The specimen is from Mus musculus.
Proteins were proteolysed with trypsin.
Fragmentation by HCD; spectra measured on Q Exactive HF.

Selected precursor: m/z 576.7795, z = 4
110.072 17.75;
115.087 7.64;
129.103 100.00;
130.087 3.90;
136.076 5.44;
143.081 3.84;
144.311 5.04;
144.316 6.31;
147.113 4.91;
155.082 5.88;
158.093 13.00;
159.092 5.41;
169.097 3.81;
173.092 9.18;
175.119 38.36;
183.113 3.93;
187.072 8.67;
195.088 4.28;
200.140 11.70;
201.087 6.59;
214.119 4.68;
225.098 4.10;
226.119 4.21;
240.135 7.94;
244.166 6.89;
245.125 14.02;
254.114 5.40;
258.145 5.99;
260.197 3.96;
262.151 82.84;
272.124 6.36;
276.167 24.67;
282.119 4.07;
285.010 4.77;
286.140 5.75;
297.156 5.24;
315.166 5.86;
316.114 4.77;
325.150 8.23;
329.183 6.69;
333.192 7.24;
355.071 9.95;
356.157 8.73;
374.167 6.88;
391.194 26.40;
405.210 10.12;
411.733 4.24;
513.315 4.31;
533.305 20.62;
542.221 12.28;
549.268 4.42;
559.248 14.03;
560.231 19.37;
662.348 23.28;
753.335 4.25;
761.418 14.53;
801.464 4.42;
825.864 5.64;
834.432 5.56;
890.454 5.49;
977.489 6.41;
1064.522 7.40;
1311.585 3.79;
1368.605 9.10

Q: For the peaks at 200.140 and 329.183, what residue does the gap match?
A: Observed difference: 129.043. Matching residue: glutamate (E). Residue mass: 129.043.

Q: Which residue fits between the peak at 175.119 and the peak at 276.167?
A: The spacing of 101.048 matches threonine (T), whose residue mass is 101.048.

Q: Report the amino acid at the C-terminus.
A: R (arginine).

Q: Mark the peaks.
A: 110.072 is imm. H, 158.093 is y1-NH3+, 175.119 is y1+, 183.113 is b2-NH3+, 200.140 is b2+, 214.119 is internal-AAA, 240.135 is internal-LGS-H2O, 254.114 is internal-EAA-H2O, 258.145 is internal-LGS, 272.124 is internal-EAA, 276.167 is y2+, 282.119 is internal-GSH, 329.183 is b3+, 405.210 is y3+, 533.305 is y4+, 662.348 is y5+, 753.335 is y13++, 761.418 is y6+, 890.454 is y7+, 977.489 is y8+, 1064.522 is y9+, 1311.585 is y11+, 1368.605 is y12+

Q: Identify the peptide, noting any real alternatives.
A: AKEAAALGSHGSC[+57.0215]SSEVEKETR
ID confidence: confident